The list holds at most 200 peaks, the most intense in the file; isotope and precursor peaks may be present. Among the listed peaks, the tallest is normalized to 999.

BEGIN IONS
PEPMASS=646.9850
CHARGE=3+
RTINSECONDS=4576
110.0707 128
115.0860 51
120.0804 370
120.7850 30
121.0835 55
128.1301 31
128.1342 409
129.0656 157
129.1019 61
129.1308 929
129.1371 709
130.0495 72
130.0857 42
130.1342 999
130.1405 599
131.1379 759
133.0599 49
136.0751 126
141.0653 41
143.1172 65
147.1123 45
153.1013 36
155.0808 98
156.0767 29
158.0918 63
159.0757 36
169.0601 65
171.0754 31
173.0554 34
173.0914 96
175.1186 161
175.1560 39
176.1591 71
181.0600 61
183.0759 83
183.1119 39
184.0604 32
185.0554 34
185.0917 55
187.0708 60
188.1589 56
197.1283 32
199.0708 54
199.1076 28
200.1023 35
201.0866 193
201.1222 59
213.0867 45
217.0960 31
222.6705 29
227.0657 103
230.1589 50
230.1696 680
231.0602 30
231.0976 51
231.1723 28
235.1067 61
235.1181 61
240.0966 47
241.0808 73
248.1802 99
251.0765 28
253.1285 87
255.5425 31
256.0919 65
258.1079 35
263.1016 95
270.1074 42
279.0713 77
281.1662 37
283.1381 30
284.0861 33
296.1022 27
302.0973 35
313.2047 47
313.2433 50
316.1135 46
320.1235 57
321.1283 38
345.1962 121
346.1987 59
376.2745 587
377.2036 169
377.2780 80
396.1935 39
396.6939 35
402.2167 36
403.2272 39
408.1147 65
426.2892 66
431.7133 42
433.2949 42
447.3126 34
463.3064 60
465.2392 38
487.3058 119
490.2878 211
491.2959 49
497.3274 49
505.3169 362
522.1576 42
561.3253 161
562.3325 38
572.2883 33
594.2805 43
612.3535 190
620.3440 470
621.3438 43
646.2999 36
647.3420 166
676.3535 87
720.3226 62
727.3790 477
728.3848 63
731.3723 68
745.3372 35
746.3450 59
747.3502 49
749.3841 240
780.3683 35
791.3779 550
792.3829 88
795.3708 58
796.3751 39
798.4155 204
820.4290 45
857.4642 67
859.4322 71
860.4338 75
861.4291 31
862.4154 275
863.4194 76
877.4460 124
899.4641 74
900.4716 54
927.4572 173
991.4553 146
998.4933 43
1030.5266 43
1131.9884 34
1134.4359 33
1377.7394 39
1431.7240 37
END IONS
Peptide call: [+229.1629]-M[+15.9949]LADDAEAGAEDEK[+229.1629]
Chance of being right: 99%
Elemental formula: C74[13C]8H133N17[15N]2O32S
Monoisotopic mass: 1937.9294 Da
Precursor error: +2.0 ppm
Intensity explained: 65%
Organism: Homo sapiens
Measured neutral mass: 1937.933 Da
Order not shown by the fragments: none
Peak assignments:
130.1342 → reporter
129.1308 → reporter
131.1379 → reporter
129.1371 → reporter
230.1696 → tag ion
130.1405 → reporter
376.2745 → y1+
791.3779 → b5+
727.3790 → b5-CH4SO+
620.3440 → y3+
128.1342 → reporter
505.3169 → y2+
862.4154 → b6+
749.3841 → y4+
490.2878 → b2+
798.4155 → b6-CH4SO+
612.3535 → b4-CH4SO+
927.4572 → b7-CH4SO+
377.2036 → b1+
561.3253 → b3+
991.4553 → b7+
877.4460 → y6+
487.3058 → y2-H2O+
792.3829 → b5+ iso1
676.3535 → b4+
377.2780 → y1+ iso1
863.4194 → b6+ iso1
860.4338 → y6-H2O+ iso1
859.4322 → y6-H2O+
731.3723 → y4-H2O+
426.2892 → b2-CH4SO+
728.3848 → b5-CH4SO+ iso1
497.3274 → b3-CH4SO+
491.2959 → b2+ iso1
240.0966 → internal EAG-H2O
316.1135 → internal DAE
820.4290 → y5+
621.3438 → y3+ iso1
998.4933 → b8-CH4SO+
562.3325 → b3+ iso1
302.0973 → internal ADD
200.1023 → internal AGA
258.1079 → internal EAG
128.1301 → reporter
231.1723 → tag ion iso1

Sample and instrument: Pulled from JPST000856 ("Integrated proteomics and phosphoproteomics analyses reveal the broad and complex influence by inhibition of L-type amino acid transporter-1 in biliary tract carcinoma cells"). The sample comes from Homo sapiens. Sample conditions: strain: KKU-100; material: biliary tract cancer cells; extract: whole proteome. enzyme=trypsin. Spectra from Q Exactive.